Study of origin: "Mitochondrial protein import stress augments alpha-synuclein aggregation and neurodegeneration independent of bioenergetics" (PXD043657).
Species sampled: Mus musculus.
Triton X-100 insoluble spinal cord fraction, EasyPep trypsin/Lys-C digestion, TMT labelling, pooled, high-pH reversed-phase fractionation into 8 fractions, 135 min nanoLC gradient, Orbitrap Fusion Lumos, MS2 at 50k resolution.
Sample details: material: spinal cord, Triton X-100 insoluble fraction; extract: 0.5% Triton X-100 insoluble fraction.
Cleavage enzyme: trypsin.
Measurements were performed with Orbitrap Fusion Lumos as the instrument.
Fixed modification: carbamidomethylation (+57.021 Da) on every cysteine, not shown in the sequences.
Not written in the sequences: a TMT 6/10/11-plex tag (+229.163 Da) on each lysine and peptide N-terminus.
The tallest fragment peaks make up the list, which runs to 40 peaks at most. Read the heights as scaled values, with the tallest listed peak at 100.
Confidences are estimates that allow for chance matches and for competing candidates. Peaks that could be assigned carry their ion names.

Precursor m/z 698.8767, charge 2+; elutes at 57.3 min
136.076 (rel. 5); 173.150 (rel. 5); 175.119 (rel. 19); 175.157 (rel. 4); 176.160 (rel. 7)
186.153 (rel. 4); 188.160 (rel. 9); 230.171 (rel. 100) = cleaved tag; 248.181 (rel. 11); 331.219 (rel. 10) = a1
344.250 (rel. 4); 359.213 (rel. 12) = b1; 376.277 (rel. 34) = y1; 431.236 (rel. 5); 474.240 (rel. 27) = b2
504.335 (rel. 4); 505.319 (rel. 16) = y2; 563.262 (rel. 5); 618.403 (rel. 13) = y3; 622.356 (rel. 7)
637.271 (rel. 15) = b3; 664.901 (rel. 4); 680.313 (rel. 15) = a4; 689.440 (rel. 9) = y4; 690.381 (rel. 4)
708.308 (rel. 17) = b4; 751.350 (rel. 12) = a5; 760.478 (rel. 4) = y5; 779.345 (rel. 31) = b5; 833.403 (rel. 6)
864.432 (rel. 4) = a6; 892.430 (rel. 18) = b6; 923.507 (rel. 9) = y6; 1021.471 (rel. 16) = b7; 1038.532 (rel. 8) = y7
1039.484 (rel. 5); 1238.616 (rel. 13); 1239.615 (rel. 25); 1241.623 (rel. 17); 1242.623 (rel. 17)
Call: EDM[Dioxidation]AALEK (0.90)
PTMs: dioxidation on M3
Molecular formula: C53[13C]8H103N11[15N]2O21S
Calculated monoisotopic mass: 1395.7321 Da
Error: +4.8 ppm
Matched intensity: 67%
Bond coverage: 7 of 7
Measured neutral mass: 1395.739 Da
Order taken from the database: none